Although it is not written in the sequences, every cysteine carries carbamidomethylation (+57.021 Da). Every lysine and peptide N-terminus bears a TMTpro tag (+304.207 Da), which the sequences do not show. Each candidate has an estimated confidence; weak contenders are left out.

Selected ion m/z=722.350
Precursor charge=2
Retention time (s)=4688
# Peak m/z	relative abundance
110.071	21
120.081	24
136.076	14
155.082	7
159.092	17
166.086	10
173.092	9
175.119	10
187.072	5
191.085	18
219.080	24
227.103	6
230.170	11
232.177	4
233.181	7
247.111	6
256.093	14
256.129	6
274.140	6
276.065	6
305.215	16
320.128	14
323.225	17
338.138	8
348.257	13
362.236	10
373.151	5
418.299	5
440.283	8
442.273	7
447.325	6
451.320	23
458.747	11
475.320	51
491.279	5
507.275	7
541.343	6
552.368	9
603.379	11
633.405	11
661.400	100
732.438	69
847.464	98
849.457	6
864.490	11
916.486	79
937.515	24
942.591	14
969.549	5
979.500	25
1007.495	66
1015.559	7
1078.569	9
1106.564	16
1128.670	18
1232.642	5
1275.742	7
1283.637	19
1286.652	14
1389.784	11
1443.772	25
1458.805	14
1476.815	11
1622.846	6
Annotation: {"y3 +M(ox)AT": 338.138, "b1 +G": 362.236, "b2 +L": 475.320, "b3 +W": 661.400, "b4 +A": 732.438, "b5 +D": 847.464, "b6 +C": 1007.495, "b7 +V": 1106.564, "y2-18": 173.092, "y3-64": 274.140, "y3-18": 320.128, "a2": 447.325, "a3": 633.405, "a6": 979.500, "a7": 1078.569, "internal AD": 187.072, "internal M(ox)A-28": 191.085, "internal M(ox)A": 219.080, "internal VM(ox)": 247.111, "internal DC": 276.065, "internal WAD": 373.151, "immonium W": 159.092, "cleaved tag": 305.215}
Proposed peptide: GLWADCVM(ox)AT
Match confidence: 0.99
Other contenders: -
PTMs: oxidation on M8 | Theoretical neutral mass: 1442.6859 Da | Bond coverage: 7 of 9 | Measured neutral mass: 1442.685 Da

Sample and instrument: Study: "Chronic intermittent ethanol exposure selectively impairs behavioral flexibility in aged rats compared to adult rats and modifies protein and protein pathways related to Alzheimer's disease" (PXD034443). This one is from Rattus norvegicus. The sample: material: hippocampus; time: aged (70 weeks old at start); tmt mix: ethanol gavage and water gavage rats; fraction: 4. The protease here was trypsin. Acquisition instrument: Q Exactive HF.